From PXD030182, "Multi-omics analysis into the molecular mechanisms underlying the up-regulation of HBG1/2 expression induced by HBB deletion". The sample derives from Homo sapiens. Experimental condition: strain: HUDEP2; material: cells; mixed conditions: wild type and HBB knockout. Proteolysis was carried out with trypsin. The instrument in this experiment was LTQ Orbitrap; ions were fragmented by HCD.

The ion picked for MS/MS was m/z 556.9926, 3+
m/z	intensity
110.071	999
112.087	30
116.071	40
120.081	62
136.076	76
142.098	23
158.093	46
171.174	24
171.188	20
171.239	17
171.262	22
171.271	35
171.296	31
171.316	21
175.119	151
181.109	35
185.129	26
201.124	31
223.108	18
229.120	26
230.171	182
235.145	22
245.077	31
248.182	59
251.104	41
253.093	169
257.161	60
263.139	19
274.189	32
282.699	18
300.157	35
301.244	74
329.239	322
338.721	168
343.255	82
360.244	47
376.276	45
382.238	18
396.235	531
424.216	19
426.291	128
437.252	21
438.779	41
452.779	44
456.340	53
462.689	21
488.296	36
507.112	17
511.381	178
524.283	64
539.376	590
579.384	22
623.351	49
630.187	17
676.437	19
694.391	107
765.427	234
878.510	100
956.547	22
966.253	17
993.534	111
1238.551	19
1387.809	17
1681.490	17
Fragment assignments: y1 +R at 175.119; y2 +V at 274.189; y3 +Y at 437.252; y4 +S at 524.283; y5 +V at 623.351; y6 +A at 694.391; y7 +A at 765.427; y8 +I at 878.510; y9 +D at 993.534; b1 +[TMT6plex]-V at 329.239; b2 +P at 426.291; b3 +I at 539.376; b4 +H at 676.437; b4++ at 338.721; b5++ +D at 396.235; b6++ +I at 452.779; b7++ +A at 488.296; y1-NH3 at 158.093; y2-NH3 at 257.161; a1 at 301.244; a3 at 511.381; int. IA at 185.129; int. DI-CO at 201.124; int. SY-CO at 223.108; int. DI at 229.120; int. YV-CO at 235.145; int. SY at 251.104; int. HD at 253.093; int. YV at 263.139; int. DIA at 300.157; Imm-H at 110.071; Imm-R-NH3 at 112.087; Imm-Y at 136.076; tag ion at 230.171
First choice: [TMT6plex]-VPIHDIAAVSYVR
Reliability: confident, 99%
PTMs: a TMT 6/10/11-plex tag on the N-terminus; Molecular formula: C74[13C]4H126N19[15N]O20; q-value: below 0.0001; Protein match: Cerebral cavernous malformations 2 protein (CCM2, Q9BSQ5); Residues: 134-146; Observed mass: 1667.956 Da; Order taken from the database: none